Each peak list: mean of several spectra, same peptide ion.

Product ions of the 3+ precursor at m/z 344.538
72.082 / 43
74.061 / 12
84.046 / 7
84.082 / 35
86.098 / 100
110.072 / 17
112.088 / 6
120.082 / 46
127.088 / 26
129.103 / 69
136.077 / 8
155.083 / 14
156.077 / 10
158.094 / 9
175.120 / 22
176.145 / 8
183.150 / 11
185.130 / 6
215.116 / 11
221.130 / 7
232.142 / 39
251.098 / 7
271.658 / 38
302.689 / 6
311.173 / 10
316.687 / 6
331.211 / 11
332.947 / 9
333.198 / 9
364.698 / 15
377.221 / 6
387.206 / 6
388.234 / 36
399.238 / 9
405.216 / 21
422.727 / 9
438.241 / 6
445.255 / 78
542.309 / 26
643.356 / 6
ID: IKFTPGGVGR
Assignment confidence: very strong
Modified residues: none | Chemical formula: C47H78N14O12 | Calculated mass: 1030.5924 Da | Protein's organism: Escherichia coli | Stretches of unproven order: I1-F3
Ion assignments: 72.082 -> immonium V, 74.061 -> immonium T, 84.082 -> immonium K-NH3, 86.098 -> immonium L/I, 112.088 -> immonium R-NH3, 120.082 -> immonium F, 127.088 -> internal PG-CO, 155.083 -> internal PG, 158.094 -> y1-NH3, 175.120 -> y1, 215.116 -> y2-NH3, 232.142 -> y2, 271.658 -> y6^2, 311.173 -> internal PGGV, 331.211 -> y3, 377.221 -> internal KFT, 387.206 -> y8-NH3^2, 388.234 -> y4, 445.255 -> y5, 542.309 -> y6, 643.356 -> y7

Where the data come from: Organism of origin: Escherichia coli. Fragmentation by HCD.